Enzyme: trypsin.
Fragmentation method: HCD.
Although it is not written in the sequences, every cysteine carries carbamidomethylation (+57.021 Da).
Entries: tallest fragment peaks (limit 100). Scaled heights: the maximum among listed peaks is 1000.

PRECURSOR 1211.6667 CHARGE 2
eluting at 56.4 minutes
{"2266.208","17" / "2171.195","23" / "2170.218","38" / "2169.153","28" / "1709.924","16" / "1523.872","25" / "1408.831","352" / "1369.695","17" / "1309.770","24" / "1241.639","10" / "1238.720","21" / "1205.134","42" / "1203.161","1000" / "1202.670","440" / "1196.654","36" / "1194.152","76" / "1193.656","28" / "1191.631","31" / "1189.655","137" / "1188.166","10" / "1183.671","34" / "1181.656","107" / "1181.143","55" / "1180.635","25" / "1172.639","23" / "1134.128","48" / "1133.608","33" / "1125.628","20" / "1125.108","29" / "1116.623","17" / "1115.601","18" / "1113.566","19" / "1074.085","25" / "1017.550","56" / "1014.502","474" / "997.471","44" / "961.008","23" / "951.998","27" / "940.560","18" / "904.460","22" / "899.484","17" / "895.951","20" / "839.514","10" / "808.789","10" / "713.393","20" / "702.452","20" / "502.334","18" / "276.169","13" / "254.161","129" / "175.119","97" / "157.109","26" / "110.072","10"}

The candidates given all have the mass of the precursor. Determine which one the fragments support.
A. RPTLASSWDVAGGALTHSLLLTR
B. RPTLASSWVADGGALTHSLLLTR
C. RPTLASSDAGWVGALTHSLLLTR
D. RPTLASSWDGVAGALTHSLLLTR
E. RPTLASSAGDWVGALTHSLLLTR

Answer: A
The b and y ions that match come to 25 for A, 21 for B, 19 for C, 22 for D and 18 for E.

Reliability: 99%
What each peak is: imm. H (110.072), y1-H2O (157.109), y1 (175.119), b2 (254.161), y2 (276.169), y4 (502.334), y6 (702.452), b7 (713.393), y7 (839.514), b18-NH3^2+ (895.951), b8 (899.484), b18^2+ (904.460), y8 (940.560), b19-H2O^2+ (951.998), b19^2+ (961.008), b9-NH3 (997.471), b9 (1014.502), b20^2+ (1017.550), b21^2+ (1074.085), b10 (1113.566), b22-H2O^2+ (1115.601), y22-NH3^2+ (1125.108), y22^2+ (1133.608), precursor-H2O^2+ (1202.670), precursor-NH3^2+ (1203.161), y12 (1238.720), b12 (1241.639), y13 (1309.770), b14 (1369.695), y14 (1408.831), y15 (1523.872), y16 (1709.924), y21 (2169.153), y22 (2266.208)